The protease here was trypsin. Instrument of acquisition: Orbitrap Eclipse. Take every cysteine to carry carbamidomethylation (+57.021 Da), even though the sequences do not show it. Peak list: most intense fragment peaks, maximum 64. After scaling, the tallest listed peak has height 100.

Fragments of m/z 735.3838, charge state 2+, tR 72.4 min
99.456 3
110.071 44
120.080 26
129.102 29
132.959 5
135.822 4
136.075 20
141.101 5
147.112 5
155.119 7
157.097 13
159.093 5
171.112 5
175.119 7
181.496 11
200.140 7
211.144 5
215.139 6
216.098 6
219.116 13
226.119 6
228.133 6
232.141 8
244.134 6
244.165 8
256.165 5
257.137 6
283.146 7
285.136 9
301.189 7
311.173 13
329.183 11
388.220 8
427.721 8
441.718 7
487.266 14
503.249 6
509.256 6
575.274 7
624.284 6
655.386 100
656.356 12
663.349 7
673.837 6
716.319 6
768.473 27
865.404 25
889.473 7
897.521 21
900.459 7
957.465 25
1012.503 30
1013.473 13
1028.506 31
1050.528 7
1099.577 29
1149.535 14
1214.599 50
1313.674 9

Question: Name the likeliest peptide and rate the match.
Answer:
1) GVVDSDELPLNVGR - 0.99

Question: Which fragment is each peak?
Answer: 129.10 [a(2)] | 157.10 [b(2)] | 175.12 [y(1)] | 232.14 [y(2)] | 256.17 [b(3)] | 655.39 [y(6)] | 768.47 [y(7)] | 897.52 [y(8)] | 1099.58 [y(10)] | 1214.60 [y(11)] | 1313.67 [y(12)]

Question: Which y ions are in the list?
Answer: y1, y2, y6, y7, y8, y10, y11 and y12.

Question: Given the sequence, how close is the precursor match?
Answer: The calculated m/z is 735.3834, so the error is +0.6 ppm.